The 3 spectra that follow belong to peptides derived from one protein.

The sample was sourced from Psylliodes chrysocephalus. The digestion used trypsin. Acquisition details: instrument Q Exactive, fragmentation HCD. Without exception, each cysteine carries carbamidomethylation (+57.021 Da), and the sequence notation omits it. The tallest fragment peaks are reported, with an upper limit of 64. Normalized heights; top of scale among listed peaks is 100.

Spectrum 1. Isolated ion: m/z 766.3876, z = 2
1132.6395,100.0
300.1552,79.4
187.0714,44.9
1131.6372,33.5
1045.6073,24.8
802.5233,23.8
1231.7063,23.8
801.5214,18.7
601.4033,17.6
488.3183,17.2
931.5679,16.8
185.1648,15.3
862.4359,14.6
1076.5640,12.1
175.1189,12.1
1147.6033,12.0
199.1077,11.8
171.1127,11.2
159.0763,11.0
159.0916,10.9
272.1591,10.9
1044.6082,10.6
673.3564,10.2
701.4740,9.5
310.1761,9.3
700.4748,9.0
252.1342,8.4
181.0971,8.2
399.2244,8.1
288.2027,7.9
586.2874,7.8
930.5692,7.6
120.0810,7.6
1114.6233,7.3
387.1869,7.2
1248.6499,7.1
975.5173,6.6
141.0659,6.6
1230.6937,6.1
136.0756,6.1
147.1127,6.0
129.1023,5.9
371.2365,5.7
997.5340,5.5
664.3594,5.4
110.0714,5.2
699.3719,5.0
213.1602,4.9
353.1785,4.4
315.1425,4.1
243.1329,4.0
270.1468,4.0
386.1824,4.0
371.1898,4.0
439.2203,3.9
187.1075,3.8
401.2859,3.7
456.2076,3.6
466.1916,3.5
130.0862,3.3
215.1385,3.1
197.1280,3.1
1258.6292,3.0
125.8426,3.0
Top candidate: ADPTATIYLFEYK
Probability correct: 0.99
Peak identities: b2 187.0714, y6 862.4359, y8 1076.5640, y9 1147.6033, a2 159.0763, y11^2 673.3564, y2 310.1761, int PTA-H2O 252.1342, y4 586.2874, immonium F 120.0810, y10 1248.6499, y7 975.5173, immonium Y 136.0756, y1 147.1127, y1-H2O 129.1023, y5 699.3719, int PTA 270.1468, int PTAT 371.1898, y3 439.2203, b5 456.2076, y1-NH3 130.0862
Probably mixed in: GELVSNETVLSILR/2 at m/z 765.43, with y1 175.1189, y2 288.2027, b3 300.1552, b4 399.2244, y3 401.2859, y4 488.3183, y5 601.4033, y6 700.4748, y7 801.5214, y9 1044.6082, y10 1131.6372

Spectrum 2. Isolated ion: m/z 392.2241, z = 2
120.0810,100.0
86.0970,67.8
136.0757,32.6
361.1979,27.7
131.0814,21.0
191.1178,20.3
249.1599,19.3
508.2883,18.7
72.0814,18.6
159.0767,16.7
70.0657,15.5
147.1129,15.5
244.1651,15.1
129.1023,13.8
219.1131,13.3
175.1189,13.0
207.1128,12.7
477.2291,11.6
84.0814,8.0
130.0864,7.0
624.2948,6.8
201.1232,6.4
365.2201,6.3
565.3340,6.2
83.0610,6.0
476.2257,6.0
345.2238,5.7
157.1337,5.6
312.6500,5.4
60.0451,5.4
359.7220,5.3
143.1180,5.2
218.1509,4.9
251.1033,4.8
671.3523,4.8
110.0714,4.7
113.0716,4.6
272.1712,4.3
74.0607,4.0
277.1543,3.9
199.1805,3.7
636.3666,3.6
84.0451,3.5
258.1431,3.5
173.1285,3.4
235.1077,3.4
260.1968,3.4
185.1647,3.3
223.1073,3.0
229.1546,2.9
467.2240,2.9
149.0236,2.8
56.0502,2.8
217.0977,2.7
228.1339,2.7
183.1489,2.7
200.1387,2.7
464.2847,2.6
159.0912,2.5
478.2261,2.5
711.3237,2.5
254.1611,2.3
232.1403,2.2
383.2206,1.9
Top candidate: FATVFAK
Probability correct: 0.99
Peak identities: immonium F 120.0810, a2 191.1178, immonium V 72.0814, y1 147.1129, y1-H2O 129.1023, b2 219.1131, immonium K-NH3 84.0814, y1-NH3 130.0864, y2-NH3 201.1232, y3 365.2201, y5 565.3340, y2 218.1509, immonium T 74.0607, y6 636.3666, y2-H2O 200.1387, y4 464.2847, p-H2O^2 383.2206

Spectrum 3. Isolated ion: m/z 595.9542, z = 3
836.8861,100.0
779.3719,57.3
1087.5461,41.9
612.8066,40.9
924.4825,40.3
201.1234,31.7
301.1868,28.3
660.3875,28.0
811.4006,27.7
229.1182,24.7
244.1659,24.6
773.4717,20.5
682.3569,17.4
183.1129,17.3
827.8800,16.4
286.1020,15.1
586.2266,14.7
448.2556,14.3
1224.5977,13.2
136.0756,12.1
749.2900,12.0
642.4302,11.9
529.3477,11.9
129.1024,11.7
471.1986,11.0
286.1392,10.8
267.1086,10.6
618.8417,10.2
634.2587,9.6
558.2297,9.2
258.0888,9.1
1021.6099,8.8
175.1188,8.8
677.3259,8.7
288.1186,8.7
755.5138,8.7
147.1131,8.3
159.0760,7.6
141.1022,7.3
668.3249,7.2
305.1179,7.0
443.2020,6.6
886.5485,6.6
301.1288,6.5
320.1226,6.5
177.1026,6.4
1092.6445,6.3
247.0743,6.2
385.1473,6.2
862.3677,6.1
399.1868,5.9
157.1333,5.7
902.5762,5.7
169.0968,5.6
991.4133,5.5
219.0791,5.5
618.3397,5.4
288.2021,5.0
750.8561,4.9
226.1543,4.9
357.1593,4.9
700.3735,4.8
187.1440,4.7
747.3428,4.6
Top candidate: IDGFEHYLESFFGPK
Probability correct: 0.99
Peak identities: y14^2 836.8861, y13^2 779.3719, y9 1087.5461, y10^2 612.8066, y8 924.4825, a2 201.1234, y3 301.1868, y7 811.4006, b2 229.1182, y2 244.1659, y6 682.3569, y14-H2O^2 827.8800, y4 448.2556, y10 1224.5977, immonium Y 136.0756, y1-H2O 129.1024, int GFEH 471.1986, b3 286.1392, int EH 267.1086, y11^2 677.3259, y1 147.1131, y11-H2O^2 668.3249, int HY 301.1288, int DGF 320.1226, b7 862.3677, y12^2 750.8561, y2-H2O 226.1543

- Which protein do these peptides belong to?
  Vitellogenin domain-containing protein (PSYICH_LOCUS4632, A0A9P0G871).